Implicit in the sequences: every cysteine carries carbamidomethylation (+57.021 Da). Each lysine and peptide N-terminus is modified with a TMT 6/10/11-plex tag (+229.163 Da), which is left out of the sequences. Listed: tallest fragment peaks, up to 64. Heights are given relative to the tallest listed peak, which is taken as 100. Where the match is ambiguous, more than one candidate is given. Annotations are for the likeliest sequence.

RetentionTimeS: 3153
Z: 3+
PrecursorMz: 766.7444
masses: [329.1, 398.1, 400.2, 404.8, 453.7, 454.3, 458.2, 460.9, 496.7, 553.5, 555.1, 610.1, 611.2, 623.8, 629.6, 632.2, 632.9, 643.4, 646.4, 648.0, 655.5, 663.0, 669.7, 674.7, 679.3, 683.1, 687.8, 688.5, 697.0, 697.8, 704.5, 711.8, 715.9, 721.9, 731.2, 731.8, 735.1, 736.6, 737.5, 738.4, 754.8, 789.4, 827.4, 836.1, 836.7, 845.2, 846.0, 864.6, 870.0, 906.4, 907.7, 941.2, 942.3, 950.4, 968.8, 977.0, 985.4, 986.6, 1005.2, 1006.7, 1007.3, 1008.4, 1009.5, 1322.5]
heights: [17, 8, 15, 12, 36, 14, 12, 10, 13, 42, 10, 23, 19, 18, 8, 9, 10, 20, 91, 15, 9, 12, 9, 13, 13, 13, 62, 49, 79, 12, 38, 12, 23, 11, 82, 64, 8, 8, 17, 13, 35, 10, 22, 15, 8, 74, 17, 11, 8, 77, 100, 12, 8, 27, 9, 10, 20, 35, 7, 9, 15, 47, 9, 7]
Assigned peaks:
m/z 329.1: y3
m/z 400.2: y4
m/z 610.1: y6
m/z 906.4: y9
m/z 453.7: y9++
m/z 986.6: y18++
m/z 460.9: b6++
m/z 553.5: b8++
m/z 646.4: b9++
m/z 697.0: b10++
m/z 845.2: b13++
m/z 950.4: b15++
m/z 985.4: b16++
m/z 789.4: b5-H2O
m/z 736.6: b11-H2O++
m/z 836.1: b13-H2O++
m/z 941.2: b15-H2O++
Best hit: PIDHDLANWTPAQPLAPGR (near certain, 99%)
Mass error: -0.3 ppm
Intensity explained: 38%
Cleavages seen: 8 of 18
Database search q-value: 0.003
Protein match: Breast cancer anti-estrogen resistance protein 1 (BCAR1, P56945)
Species: Homo sapiens
Measured neutral mass: 2297.211 Da
Residues the ladder does not order: I2-L6, A7-N8, P11-Q13, P14-L15, P17-R19

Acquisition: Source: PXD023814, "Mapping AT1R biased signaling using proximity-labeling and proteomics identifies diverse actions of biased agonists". Taxonomy: Homo sapiens. Sample conditions: material: cells (streptavidin-enriched proximity-labeled proteins); genotype: doxycycline-inducible AT1R-APEX overexpression; extract: biotin-streptavidin enrichment; method: TMT multiplexed labeling, Orbitrap. The proteins were cleaved with trypsin. Precursor fragmentation: CID. MS2 resolution: low (0.5 m/z tolerance).